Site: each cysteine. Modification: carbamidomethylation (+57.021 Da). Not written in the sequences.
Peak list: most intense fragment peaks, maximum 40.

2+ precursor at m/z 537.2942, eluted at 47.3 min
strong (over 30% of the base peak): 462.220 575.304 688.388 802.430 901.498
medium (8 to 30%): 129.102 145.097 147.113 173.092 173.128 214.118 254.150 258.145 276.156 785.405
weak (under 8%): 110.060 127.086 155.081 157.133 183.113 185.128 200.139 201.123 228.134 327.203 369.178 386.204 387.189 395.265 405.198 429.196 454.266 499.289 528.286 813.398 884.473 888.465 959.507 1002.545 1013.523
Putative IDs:
1. ATVNLLGEEK (99%)
Modified residues: none
Formula: C46H80N12O17
Precursor error: -2.4 ppm
Intensity explained: 92%
Backbone bonds with an ion: 9 of 9
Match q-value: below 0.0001
Organism: Homo sapiens
Order not shown by the fragments: none
Peak labels: 802.430: y7, 901.498: y8, 575.304: y5, 462.220: y4, 688.388: y6, 145.097: a2, 173.092: b2, 254.150: b3-H2O, 276.156: y2, 173.128: int(TV-CO), 214.118: int(VN), 785.405: y7-NH3, 258.145: y2-H2O, 147.113: y1, 129.102: y1-H2O, 155.081: b2-H2O, 327.203: int(VNL), 201.123: int(TV), 228.134: int(NL), 884.473: y8-NH3, 386.204: b4, 499.289: b5, 387.189: y3-H2O, 200.139: int(NL-CO), 1002.545: y9, 183.113: int(TV-H2O), 405.198: y3, 429.196: int(LGEE), 369.178: b4-NH3, 528.286: prec-H2O(2+)

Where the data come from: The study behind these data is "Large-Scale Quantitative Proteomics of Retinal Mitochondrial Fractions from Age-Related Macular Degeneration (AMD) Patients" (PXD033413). Sampled organism(s): Homo sapiens. Digestion: trypsin. These spectra were measured on Orbitrap Fusion Lumos.